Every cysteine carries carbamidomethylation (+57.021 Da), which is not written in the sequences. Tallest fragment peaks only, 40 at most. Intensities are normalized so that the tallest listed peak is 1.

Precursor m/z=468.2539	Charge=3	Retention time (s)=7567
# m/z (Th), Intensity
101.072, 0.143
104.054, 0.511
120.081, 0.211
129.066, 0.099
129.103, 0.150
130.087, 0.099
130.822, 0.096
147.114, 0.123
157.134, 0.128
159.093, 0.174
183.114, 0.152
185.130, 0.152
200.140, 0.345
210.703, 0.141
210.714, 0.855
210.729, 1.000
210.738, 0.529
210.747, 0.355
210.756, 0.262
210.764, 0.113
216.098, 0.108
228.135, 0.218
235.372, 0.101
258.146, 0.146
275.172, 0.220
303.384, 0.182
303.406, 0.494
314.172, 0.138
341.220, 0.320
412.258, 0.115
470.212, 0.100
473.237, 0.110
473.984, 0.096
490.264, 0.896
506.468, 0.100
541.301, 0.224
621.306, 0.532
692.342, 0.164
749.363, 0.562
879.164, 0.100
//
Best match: NLLAEIGAMSQQK
Estimated confidence: secure
PTMs: none
Chemical formula: C59H103N17O20S
Calculated mass: 1401.7286 Da
Explained intensity: 52%
Cleavages seen: 10 of 12
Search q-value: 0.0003
Species: Drosophila melanogaster
Neutral mass: 1401.740 Da
Order not shown by the fragments: N1-L2, S10-Q11
Peak identities: 147.114 [y_1]; 275.172 [y_2]; 490.264 [y_4]; 621.306 [y_5]; 692.342 [y_6]; 749.363 [y_7]; 228.135 [b_2]; 341.220 [b_3]; 412.258 [b_4]; 541.301 [b_5]; 129.103 [y_1-H2O]; 130.087 [y_1-NH3]; 258.146 [y_2-NH3]; 473.237 [y_4-NH3]; 200.140 [a_2]; 129.066 [int(GA)]; 157.134 [int(LA-CO)]; 185.130 [int(LA)]; 216.098 [int(SQ)]; 314.172 [int(LAE)]; 101.072 [immonium Q]; 104.054 [immonium M]

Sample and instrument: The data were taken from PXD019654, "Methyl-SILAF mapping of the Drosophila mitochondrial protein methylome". Organism: Drosophila melanogaster. Digestion of the proteins employed trypsin. Fragmentation by HCD.